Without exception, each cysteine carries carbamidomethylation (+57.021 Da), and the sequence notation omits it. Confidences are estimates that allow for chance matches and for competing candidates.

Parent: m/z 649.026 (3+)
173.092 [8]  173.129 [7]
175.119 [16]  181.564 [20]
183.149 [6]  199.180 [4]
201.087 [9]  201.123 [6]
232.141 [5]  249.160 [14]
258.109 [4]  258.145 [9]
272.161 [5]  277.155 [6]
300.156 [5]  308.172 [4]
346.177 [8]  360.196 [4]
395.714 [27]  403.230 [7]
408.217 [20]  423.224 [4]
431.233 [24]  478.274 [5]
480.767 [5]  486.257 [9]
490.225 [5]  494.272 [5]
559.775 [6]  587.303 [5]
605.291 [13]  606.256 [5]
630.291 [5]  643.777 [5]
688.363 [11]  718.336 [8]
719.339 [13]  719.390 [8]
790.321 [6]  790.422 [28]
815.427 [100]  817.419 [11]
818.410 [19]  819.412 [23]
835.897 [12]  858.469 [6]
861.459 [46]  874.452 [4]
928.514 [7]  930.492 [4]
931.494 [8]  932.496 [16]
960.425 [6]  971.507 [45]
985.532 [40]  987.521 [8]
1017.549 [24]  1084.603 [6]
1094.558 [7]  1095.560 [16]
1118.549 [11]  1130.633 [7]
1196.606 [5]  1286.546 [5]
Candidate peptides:
1) K(ac)HVSPAGAAVGLPLSDVER, probability 0.99
Molecular formula: C85H141N25O27 | Explained intensity: 51% | Cleavages seen: 11 of 18 | Protein: Bifunctional purine biosynthesis protein ADE16 (ADE16, P54113) | Position in protein: 266-284 | Species: Saccharomyces cerevisiae | Observed mass: 1944.056 Da | Cleavage: one end was not made by the enzyme
Identified fragments: 173.129 int(LS-CO), 175.119 y(1), 201.123 int(LS), 308.172 b(2), 360.196 b(7)(2+), 395.714 b(8)(2+), 403.230 y(3), 408.217 y(7)(2+), 431.233 b(9)(2+), 480.767 b(10)(2+), 494.272 b(4), 605.291 y(5), 719.390 b(7), 790.422 b(8), 815.427 y(7), 861.459 b(9), 928.514 y(8), 985.532 y(9), 1017.549 b(11), 1084.603 y(10), 1130.633 b(12)

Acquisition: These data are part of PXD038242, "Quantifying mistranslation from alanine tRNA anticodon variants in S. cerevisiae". Taxon: Saccharomyces cerevisiae. Conditions of this sample: material: cells; medium: medium lacking leucine and uracil. enzyme=trypsin. MS instrument: Orbitrap Eclipse | fragmentation: HCD.